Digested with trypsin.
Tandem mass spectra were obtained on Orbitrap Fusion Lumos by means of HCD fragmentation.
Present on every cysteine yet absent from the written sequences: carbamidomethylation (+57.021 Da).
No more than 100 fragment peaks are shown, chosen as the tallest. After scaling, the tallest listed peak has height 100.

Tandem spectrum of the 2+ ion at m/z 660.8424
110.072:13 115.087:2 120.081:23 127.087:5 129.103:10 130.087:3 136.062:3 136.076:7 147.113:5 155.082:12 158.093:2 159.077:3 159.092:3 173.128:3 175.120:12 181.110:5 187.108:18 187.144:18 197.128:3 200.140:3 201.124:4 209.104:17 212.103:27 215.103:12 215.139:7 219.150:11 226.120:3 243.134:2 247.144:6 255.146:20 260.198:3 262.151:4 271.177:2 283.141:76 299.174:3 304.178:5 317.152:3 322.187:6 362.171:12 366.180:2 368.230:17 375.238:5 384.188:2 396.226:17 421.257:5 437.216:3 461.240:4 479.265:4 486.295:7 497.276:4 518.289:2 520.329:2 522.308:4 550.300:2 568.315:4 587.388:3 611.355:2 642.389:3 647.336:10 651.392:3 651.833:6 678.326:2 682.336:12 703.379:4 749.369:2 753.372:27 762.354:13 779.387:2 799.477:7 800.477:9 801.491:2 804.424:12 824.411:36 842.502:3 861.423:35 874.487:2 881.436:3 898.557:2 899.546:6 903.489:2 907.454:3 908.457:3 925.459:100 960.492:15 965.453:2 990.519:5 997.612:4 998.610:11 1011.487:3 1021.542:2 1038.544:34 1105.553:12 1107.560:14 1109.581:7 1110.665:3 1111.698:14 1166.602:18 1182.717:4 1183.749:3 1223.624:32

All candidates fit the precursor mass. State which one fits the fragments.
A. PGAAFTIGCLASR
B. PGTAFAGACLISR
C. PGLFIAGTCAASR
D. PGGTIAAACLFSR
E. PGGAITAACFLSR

Which one? E, PGGAITAACFLSR.

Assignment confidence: 0.99
Assignments: 175.120 (y1); 262.151 (y2); 375.238 (y3); 522.308 (y4); 682.336 (y5); 753.372 (y6); 824.411 (y7); 925.459 (y8); 1038.544 (y9); 1109.581 (y10); 1166.602 (y11); 1223.624 (y12); 155.082 (b2); 212.103 (b3); 283.141 (b4); 396.226 (b5); 497.276 (b6); 568.315 (b7); 158.093 (y1-NH3); 907.454 (y8-H2O); 479.265 (b6-H2O); 550.300 (b7-H2O); 127.087 (a2); 255.146 (a4); 368.230 (a5); 651.833 (prec-H2O++); 173.128 (LS-CO internal); 187.144 (IT-CO internal); 197.128 (IT-H2O internal); 201.124 (LS internal); 215.139 (IT internal); 299.174 (GGAI internal); 120.081 (Imm-F); 908.457 (y8-H2O isotope)